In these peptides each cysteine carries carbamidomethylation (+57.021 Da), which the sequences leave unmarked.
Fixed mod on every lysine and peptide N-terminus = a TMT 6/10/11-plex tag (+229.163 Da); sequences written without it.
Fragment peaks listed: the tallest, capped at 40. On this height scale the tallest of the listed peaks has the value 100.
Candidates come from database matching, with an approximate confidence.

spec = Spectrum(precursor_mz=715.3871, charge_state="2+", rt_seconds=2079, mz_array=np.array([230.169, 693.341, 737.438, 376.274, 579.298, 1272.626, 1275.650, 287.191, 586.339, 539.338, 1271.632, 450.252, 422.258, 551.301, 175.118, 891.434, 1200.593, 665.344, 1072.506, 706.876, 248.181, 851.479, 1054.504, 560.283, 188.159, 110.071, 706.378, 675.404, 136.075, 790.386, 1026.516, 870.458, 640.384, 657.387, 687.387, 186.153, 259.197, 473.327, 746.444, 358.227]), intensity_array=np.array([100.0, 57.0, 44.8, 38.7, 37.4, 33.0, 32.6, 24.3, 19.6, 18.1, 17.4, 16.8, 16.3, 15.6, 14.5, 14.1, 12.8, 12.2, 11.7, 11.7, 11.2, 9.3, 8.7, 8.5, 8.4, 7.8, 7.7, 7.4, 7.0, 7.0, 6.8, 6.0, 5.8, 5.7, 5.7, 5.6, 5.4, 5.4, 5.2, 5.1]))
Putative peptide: GYENPTYK (0.99)
Modifications: only the fixed ones
Precursor error: -4.1 ppm
Intensity explained: 67%
Bond coverage: 7 of 7
Measured neutral mass: 1428.760 Da
Cleavage: one end was not made by the enzyme
Stretches of unproven order: none
Fragment matches:
mz,ion
230.17,cleaved tag
693.34,b4
737.44,y4
376.27,y1
579.30,b3
287.19,b1
539.34,y2
450.25,b2
422.26,a2
551.30,a3
891.43,b6
665.34,a4
706.88,precursor-NH3++
851.48,y5
1054.50,b7
706.38,precursor-H2O++
136.08,immonium Y
790.39,b5
640.38,y3
259.20,a1

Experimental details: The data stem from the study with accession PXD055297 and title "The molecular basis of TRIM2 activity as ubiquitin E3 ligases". The study covers Homo sapiens and Mus musculus. Recorded for this sample: method: TMT isobaric labelling, high pH reversed-phase fractionation, nanoLC-MS/MS DDA; fraction: fraction 10. The digestion used trypsin. Note that fragmentation was by HCD.